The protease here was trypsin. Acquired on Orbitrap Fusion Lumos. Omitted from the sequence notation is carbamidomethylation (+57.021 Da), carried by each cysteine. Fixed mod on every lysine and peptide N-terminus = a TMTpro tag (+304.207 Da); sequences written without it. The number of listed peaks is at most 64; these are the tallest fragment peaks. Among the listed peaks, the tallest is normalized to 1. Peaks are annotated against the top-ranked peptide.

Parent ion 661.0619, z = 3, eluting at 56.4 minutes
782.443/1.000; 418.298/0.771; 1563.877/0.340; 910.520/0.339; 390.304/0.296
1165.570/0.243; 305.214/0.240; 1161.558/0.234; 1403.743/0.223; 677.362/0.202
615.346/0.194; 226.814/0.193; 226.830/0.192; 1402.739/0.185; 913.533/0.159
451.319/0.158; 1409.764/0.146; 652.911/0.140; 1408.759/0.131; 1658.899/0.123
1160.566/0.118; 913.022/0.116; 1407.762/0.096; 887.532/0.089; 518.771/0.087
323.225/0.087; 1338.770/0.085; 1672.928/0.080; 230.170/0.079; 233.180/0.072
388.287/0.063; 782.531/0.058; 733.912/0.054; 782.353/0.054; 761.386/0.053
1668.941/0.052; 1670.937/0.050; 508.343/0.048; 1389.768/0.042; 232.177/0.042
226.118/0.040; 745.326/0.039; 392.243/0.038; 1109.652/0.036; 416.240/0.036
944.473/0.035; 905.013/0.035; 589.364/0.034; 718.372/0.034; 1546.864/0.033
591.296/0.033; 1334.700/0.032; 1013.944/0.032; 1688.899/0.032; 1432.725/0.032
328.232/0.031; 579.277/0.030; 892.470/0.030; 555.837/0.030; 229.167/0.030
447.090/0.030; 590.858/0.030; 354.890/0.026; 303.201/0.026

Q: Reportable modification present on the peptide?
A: No, none.

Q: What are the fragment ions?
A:
677.362	y5
1109.652	y6 +K
590.858	y7²⁺ +A
1338.770	y9 +SA
733.912	y10²⁺ +Q
1563.877	y11 +P
782.443	y11²⁺
418.298	b1 +I
652.911	b7²⁺
1546.864	y11-NH3
390.304	a1
887.532	internal-PQSAAK
305.214	whole tag

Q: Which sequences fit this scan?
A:
1. IPQSAAKPYIER - 0.99

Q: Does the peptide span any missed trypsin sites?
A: No.

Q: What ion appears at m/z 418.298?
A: The peak at m/z 418.298 is the ion b1, which here means the first residue (I), charge 1+.